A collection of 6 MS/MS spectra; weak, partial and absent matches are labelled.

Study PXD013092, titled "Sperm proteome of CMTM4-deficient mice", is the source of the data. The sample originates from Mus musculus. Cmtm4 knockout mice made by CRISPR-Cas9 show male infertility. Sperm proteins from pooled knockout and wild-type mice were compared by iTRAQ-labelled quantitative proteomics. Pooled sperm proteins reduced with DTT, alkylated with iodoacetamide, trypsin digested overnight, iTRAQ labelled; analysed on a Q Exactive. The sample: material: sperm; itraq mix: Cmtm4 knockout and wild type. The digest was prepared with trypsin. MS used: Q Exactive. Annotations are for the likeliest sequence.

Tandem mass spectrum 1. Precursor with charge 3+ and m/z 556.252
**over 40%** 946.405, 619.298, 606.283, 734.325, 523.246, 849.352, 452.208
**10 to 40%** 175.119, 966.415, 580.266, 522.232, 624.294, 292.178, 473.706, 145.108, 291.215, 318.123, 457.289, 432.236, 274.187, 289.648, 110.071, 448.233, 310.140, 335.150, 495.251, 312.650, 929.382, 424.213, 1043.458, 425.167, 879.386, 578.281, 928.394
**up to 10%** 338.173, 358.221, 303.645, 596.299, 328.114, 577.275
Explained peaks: whole tag at 145.108; y(1) at 175.119; b(1) at 292.178; internal PPD at 310.140; y(2)-NH3 at 318.123; internal PDD at 328.114; y(2) at 335.150; a(2) at 424.213; internal PPDD at 425.167; y(3) at 448.233; b(2) at 452.208; y(8)++ at 473.706; a(3) at 495.251; y(9)++ at 522.232; b(3) at 523.246; a(4) at 596.299; b(4)-H2O at 606.283; y(5) at 619.298; b(4) at 624.294; y(6) at 734.325; y(7) at 849.352; y(8)-H2O at 928.394; y(8)-NH3 at 929.382; y(8) at 946.405; y(9) at 1043.458
Suggested sequence: (+144.10)-FC(+57.02)ATPPDDGNLC(+57.02)R - 0.99
Modified residues: an iTRAQ 4-plex tag on the N-terminus, carbamidomethylation on C2 and carbamidomethylation on C12
Chemical formula: C66[13C]3H107N20[15N]O23S2
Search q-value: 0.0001
From protein: Sorbitol dehydrogenase (Sord, Q64442)

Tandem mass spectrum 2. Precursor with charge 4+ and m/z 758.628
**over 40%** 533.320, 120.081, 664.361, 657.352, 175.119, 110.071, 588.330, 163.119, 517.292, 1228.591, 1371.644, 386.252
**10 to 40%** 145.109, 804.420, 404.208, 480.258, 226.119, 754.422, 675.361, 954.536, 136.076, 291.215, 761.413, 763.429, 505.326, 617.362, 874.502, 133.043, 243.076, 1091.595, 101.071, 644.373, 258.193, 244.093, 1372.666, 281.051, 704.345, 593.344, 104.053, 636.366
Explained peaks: Q immonium at 101.071; M immonium at 104.053; H immonium at 110.071; F immonium at 120.081; Y immonium at 136.076; whole tag at 145.109; y(1) at 175.119; internal PQ at 226.119; internal QD at 244.093; b(2) at 404.208; b(3) at 517.292; b(4) at 588.330; y(5) at 617.362; b(5)-H2O at 657.352; b(5) at 675.361; y(6) at 754.422; b(6)-H2O at 804.420; y(8) at 954.536; y(9) at 1091.595; b(22)++ at 1371.644
Suggested sequence: (+144.10)-MQLASFLEDPQYQDQHSLHTEVIR isolated at M+2 - 0.85
Modified residues: an iTRAQ 4-plex tag on the N-terminus
Chemical formula: C130[13C]3H205N36[15N]O42S
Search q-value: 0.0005
From protein: RAB11-binding protein RELCH (Relch, Q148V7)

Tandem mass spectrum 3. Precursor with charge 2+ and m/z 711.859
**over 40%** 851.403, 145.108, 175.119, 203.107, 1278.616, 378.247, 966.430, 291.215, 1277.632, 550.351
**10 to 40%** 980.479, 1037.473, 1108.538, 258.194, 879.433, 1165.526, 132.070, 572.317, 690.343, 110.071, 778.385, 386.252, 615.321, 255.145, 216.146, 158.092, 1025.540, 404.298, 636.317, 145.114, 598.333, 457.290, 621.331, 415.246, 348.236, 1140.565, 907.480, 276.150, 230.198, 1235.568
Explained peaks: whole tag at 145.108; y(1)-NH3 at 158.092; y(1) at 175.119; a(1) at 230.198; b(1) at 258.194; b(2) at 386.252; b(3) at 457.290; b(4) at 572.317; y(7) at 851.403; y(8) at 966.430; y(9) at 1037.473; y(10) at 1165.526
Suggested sequence: (+144.10)-LQAN(+0.98)C(+57.02)TNSITR - 0.99
Modified residues: an iTRAQ 4-plex tag on the N-terminus, deamidation on N4 and carbamidomethylation on C5
Chemical formula: C54[13C]3H99N18[15N]O21S
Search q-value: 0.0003
From protein: Transmembrane protein 120A (Tmem120a, Q8C1E7)

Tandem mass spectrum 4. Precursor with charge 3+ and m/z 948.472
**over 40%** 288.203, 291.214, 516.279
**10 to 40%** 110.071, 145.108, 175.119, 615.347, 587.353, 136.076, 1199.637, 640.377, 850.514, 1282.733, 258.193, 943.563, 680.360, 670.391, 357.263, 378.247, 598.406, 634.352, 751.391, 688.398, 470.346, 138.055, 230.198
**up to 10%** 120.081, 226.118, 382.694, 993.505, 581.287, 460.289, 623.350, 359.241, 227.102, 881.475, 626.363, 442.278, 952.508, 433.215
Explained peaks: H immonium at 110.071; F immonium at 120.081; Y immonium at 136.076; whole tag at 145.108; y(1) at 291.214; y(2) at 378.247; b(6)++ at 382.694; b(3) at 433.215; y(4) at 626.363
Suggested sequence: (+144.10)-SSNPPHIFASADNAYQC(+57.02)LVTFSK(+144.10) isolated at M+1 - 0.50; alternatively (+144.10)-SSNPPHIFASADN(+0.98)AYQC(+57.02)LVTFSK(+144.10) - 0.05
Either deamidation, or the instrument picked a heavier isotope.

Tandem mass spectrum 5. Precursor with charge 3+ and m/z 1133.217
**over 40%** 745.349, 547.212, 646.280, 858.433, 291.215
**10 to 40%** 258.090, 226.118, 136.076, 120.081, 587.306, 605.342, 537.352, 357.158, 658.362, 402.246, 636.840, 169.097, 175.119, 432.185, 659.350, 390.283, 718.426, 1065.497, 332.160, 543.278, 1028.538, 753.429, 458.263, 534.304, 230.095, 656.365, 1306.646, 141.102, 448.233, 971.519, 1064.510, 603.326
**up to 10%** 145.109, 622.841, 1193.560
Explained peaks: F immonium at 120.081; Y immonium at 136.076; internal PA-CO at 141.102; whole tag at 145.109; internal PA at 169.097; y(1) at 175.119; internal PAY at 332.160; y(3) at 402.246; b(3) at 432.185; b(4) at 547.212; b(5) at 646.280; y(6) at 659.350; b(6) at 745.349; b(7) at 858.433; b(8) at 971.519; b(9) at 1028.538; y(9) at 1065.497; y(10) at 1193.560; y(11) at 1306.646
Suggested sequence: (+144.10)-DGDDVVIIGLFQGDGDPAYLQYQDAAN(+0.98)NLR - 0.80

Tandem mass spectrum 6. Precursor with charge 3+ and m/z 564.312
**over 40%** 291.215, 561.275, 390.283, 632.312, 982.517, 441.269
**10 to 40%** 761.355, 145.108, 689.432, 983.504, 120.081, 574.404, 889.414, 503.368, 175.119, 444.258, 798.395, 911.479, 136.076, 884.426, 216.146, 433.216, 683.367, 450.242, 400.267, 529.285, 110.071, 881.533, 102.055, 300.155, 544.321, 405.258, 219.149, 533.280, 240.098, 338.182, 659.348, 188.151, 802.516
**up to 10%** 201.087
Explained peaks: E immonium at 102.055; whole tag at 145.108; internal AE at 201.087; y(1) at 291.215; internal LDA at 300.155; y(2) at 390.283; b(4) at 433.216; y(3) at 503.368; a(5) at 533.280; b(5) at 561.275; y(4) at 574.404; b(6) at 632.312; y(5) at 689.432; b(7) at 761.355; y(6) at 802.516; b(8) at 889.414
Suggested sequence: (+144.10)-SSGGQAEQLDALVK(+144.10) - 0.99
Modified residues: an iTRAQ 4-plex tag on the N-terminus and an iTRAQ 4-plex tag on K14
Chemical formula: C66[13C]6H123N19[15N]2O25
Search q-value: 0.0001
From protein: Glutaredoxin-related protein 5, mitochondrial (Glrx5, Q80Y14)